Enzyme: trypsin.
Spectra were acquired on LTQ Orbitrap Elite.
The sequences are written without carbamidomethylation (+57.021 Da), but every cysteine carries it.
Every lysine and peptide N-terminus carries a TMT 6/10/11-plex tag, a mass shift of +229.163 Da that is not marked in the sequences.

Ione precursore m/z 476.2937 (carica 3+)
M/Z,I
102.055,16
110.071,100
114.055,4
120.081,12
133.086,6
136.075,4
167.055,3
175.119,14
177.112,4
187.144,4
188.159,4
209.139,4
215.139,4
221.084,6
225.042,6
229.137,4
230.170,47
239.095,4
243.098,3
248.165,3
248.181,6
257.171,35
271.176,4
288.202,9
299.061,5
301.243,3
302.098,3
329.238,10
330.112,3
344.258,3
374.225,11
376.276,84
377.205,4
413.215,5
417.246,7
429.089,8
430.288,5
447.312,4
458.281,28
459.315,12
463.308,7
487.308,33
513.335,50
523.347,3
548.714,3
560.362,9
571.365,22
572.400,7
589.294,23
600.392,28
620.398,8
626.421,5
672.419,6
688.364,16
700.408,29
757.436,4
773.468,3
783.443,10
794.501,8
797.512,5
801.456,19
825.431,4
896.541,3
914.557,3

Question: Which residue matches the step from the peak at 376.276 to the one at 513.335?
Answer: Gap 137.059: histidine (H), residue mass 137.059.

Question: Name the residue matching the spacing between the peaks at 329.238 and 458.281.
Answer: The peaks are 129.043 apart, matching glutamate (E) with residue mass 129.043.

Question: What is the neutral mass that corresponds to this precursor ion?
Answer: Subtract 1.00728 from the m/z and multiply the result by 3: 1425.859 Da.

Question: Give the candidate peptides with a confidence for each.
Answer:
  VELETLHK (0.99)

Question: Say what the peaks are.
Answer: 102.06 = imm(E), 110.07 = imm(H), 187.14 = internal TL-CO, 215.14 = internal TL, 230.17 = whole tag, 257.17 = y2^2+, 301.24 = a1, 329.24 = b1, 376.28 = y1, 430.29 = a2, 458.28 = b2, 513.34 = y2, 571.37 = b3, 626.42 = y3, 700.41 = b4, 783.44 = b5-H2O, 801.46 = b5

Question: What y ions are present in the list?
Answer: y1, y2 and y3.

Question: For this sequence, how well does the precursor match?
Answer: The deviation from the calculated m/z of 476.2938 is -0.3 ppm.

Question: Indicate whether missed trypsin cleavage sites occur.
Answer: No site was missed.